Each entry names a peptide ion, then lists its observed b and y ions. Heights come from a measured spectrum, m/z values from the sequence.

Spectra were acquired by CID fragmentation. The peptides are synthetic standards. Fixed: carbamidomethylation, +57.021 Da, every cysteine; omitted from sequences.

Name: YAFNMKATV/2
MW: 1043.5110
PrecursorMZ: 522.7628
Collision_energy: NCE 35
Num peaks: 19
219.134 9 y2
235.108 38 b2
275.157 1 y5^2
290.171 2 y3
332.178 1 y6^2
378.181 5 b6^2
382.176 13 b3
405.713 51 y7^2
418.266 17 y4
441.231 12 y8^2
496.219 13 b4
549.307 19 y5
627.260 13 b5
663.349 35 y6
755.354 9 b6
810.418 100 y7
826.392 18 b7
881.455 9 y8
927.439 32 b8

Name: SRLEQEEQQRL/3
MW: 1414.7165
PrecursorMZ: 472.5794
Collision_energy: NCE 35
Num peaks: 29
132.102 1 y1
208.634 2 y3^2
243.637 3 b4^2
244.140 5 b2
272.664 9 y4^2
288.203 20 y2
307.666 18 b5^2
337.185 10 y5^2
357.224 3 b3
372.188 30 b6^2
401.706 5 y6^2
416.262 43 y3
436.709 100 b7^2
465.736 5 y7^2
486.267 18 b4
500.738 33 b8^2
530.257 1 y8^2
544.320 73 y4
564.768 11 b9^2
586.799 2 y9^2
614.326 18 b5
642.818 51 b10^2
664.849 1 y10^2
673.363 20 y5
743.368 15 b6
802.405 6 y6
872.411 6 b7
930.464 1 y7
1000.469 1 b8

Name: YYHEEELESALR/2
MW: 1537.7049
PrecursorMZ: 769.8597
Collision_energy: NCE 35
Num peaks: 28
288.203 1 y2
327.134 1 b2
359.240 2 y3
409.224 1 y7^2
446.272 26 y4
464.193 20 b3
538.267 1 y9^2
547.227 1 b8^2
575.315 14 y5
590.743 1 b9^2
593.235 12 b4
606.796 100 y10^2
626.262 1 b10^2
682.804 1 b11^2
688.328 29 y11^2
688.399 29 y6
722.278 9 b5
817.441 18 y7
851.321 9 b6
946.484 40 y8
964.405 8 b7
1075.527 49 y9
1093.447 10 b8
1180.479 2 b9
1212.585 12 y10
1251.516 1 b10
1364.600 3 b11
1375.649 1 y11

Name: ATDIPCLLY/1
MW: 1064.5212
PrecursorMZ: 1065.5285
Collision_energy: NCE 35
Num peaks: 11
401.203 1 b4
408.249 1 y3
498.256 2 b5
568.280 2 y4
658.286 6 b6
665.333 86 y5
771.371 28 b7
778.417 5 y6
884.455 100 b8
893.444 2 y7
994.491 1 y8

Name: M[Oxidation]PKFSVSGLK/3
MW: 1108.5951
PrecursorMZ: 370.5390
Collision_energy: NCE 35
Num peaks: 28
147.113 3 y1
159.113 1 y3^2
187.099 1 b3^2
202.629 19 y4^2
245.095 1 b2
252.163 5 y5^2
260.197 3 y2
260.633 3 b4^2
295.679 4 y6^2
304.149 4 b5^2
317.218 18 y3
353.683 16 b6^2
369.213 1 y7^2
373.190 1 b3
397.199 4 b7^2
404.250 100 y4
425.710 1 b8^2
433.261 2 y8^2
481.787 16 y9^2
482.252 12 b9^2
503.319 8 y5
520.259 2 b4
590.351 4 y6
607.291 8 b5
706.359 5 b6
737.419 1 y7
793.391 1 b7
850.413 1 b8

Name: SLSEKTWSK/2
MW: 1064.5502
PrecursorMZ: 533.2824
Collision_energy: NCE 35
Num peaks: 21
201.123 11 b2
234.145 6 y2
261.140 1 y4^2
273.150 1 b5^2
288.155 4 b3
325.187 1 y5^2
389.708 1 y6^2
417.198 2 b4
420.224 7 y3
433.224 100 y7^2
460.230 1 b8^2
489.766 14 y8^2
521.272 16 y4
545.293 2 b5
646.341 4 b6
649.367 19 y5
778.409 15 y6
832.420 4 b7
865.441 74 y7
919.452 6 b8
978.525 1 y8

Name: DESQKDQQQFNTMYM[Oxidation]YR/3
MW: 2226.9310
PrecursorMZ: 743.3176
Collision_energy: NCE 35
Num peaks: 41
243.112 1 y3^2
245.077 12 b2
324.644 1 y4^2
332.109 4 b3
338.182 16 y2
390.164 4 y5^2
416.178 3 b7^2
460.167 8 b4
480.207 13 b8^2
485.218 22 y3
497.710 6 y7^2
544.236 42 b9^2
571.244 10 y8^2
588.262 12 b5
617.770 65 b10^2
635.273 19 y9^2
648.281 89 y4
674.792 51 b11^2
699.302 25 y10^2
703.289 12 b6
725.316 100 b12^2
763.332 4 y11^2
779.321 49 y5
790.836 40 b13^2
820.845 6 y12^2
831.348 13 b7
872.368 9 b14^2
880.369 43 y6
884.893 6 y13^2
945.885 15 b15^2
948.922 6 y14^2
959.406 23 b8
994.412 55 y7
1056.959 1 y16^2
1087.465 18 b9
1141.480 21 y8
1234.533 14 b10
1269.539 4 y9
1348.576 2 b11
1449.624 1 b12
1580.665 1 b13

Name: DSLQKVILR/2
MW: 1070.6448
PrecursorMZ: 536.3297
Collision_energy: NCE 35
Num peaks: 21
175.119 9 y1
203.066 3 b2
288.203 11 y2
314.729 1 y5^2
316.150 5 b3
336.190 1 b6^2
378.758 5 y6^2
401.287 32 y3
435.300 26 y7^2
444.209 6 b4
449.274 1 b8^2
478.816 100 y8^2
500.355 57 y4
572.304 2 b5
628.450 67 y5
671.372 11 b6
756.509 36 y6
784.456 6 b7
869.593 4 y7
897.540 6 b8
956.625 1 y8

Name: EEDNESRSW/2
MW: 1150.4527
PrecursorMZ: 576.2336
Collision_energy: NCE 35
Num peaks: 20
205.097 26 y1
259.092 4 b2
292.129 60 y2
374.119 1 b3
389.678 4 y6^2
430.673 1 b7^2
447.191 14 y7^2
448.230 27 y3
474.189 2 b8^2
488.162 2 b4
511.712 1 y8^2
535.262 100 y4
617.205 7 b5
664.305 24 y5
704.237 2 b6
778.348 9 y6
860.338 15 b7
893.375 18 y7
947.370 14 b8
1022.417 1 y8

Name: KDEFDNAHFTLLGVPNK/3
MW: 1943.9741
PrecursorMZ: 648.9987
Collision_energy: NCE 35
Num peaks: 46
187.090 1 b3^2
229.142 1 y4^2
244.129 4 b2
261.156 3 y2
314.195 2 y6^2
318.137 1 b5^2
358.208 54 y3
370.737 1 y7^2
373.172 2 b3
375.159 1 b6^2
421.261 2 y8^2
457.277 17 y4
479.207 37 b8^2
514.298 41 y5
520.240 5 b4
552.741 32 b9^2
563.324 16 y10^2
603.265 31 b10^2
627.382 53 y6
635.267 20 b5
655.864 8 y12^2
659.807 13 b11^2
713.378 4 y13^2
716.349 53 b12^2
740.466 22 y7
744.859 26 b13^2
749.310 8 b6
786.912 15 y14^2
794.394 75 b14^2
820.347 16 b7
841.514 42 y8
842.920 29 b15^2
851.433 13 y15^2
899.942 11 b16^2
908.947 100 y16^2
957.406 9 b8
988.583 28 y9
1104.474 1 b9
1125.641 2 y10
1196.679 1 y11
1205.522 1 b10
1310.722 1 y12
1318.606 1 b11
1425.749 1 y13
1431.690 1 b12
1488.712 1 b13

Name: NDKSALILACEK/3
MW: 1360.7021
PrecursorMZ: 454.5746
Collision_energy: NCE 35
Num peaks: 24
147.113 5 y1
179.590 1 b3^2
230.077 1 b2
254.115 1 y4^2
276.155 1 y2
315.166 16 b6^2
358.172 65 b3
367.199 100 y6^2
423.741 8 y7^2
428.250 20 b8^2
436.186 51 y3
445.204 40 b4
459.260 2 y8^2
463.769 8 b9^2
502.776 1 y9^2
516.241 4 b5
543.784 20 b10^2
566.823 4 y10^2
608.306 71 b11^2
620.307 2 y5
624.337 4 y11^2
629.325 87 b6
733.391 8 y6
742.409 3 b7

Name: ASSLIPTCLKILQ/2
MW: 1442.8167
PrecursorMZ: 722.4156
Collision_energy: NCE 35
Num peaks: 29
246.108 1 b3
260.160 1 y2
359.193 5 b4
373.245 1 y3
387.731 1 y6^2
438.255 1 y7^2
472.277 20 b5
486.781 4 y8^2
501.340 2 y4
536.297 1 b10^2
543.323 3 y9^2
569.329 1 b6
592.839 2 b11^2
599.865 1 y10^2
614.424 1 y5
643.381 2 y11^2
649.381 5 b12^2
670.377 2 b7
774.454 1 y6
830.408 1 b8
875.502 1 y7
943.492 1 b9
972.555 100 y8
1071.587 1 b10
1085.639 5 y9
1184.671 4 b11
1198.723 1 y10
1285.755 1 y11
1297.755 7 b12

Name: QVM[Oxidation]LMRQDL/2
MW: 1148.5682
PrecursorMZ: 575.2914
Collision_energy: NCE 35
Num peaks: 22
228.134 7 b2
247.129 8 y2
266.148 1 y4^2
331.668 1 y5^2
375.170 13 b3
375.187 13 y3
388.201 2 b6^2
388.210 2 y6^2
452.231 9 b7^2
461.728 28 y7^2
488.254 7 b4
509.744 62 b8^2
511.262 7 y8^2
531.289 100 y4
619.294 9 b5
662.329 36 y5
775.395 36 b6
775.413 36 y6
903.454 4 b7
922.448 27 y7
1018.481 3 b8
1021.517 1 y8

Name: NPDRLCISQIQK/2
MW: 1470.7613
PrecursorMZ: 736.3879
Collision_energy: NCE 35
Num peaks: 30
212.103 1 b2
275.171 13 y2
327.130 2 b3
378.677 3 b6^2
388.255 17 y3
435.219 6 b7^2
478.735 7 b8^2
483.231 11 b4
495.276 1 y8^2
516.314 8 y4
542.764 20 b9^2
573.327 91 y9^2
596.315 10 b5
599.306 18 b10^2
603.346 44 y5
630.840 37 y10^2
663.335 6 b11^2
679.366 32 y11^2
716.430 12 y6
756.346 21 b6
869.430 68 b7
876.461 12 y7
956.462 25 b8
989.545 12 y8
1084.520 73 b9
1145.646 7 y9
1197.604 100 b10
1260.673 2 y10
1325.663 43 b11
1357.726 1 y11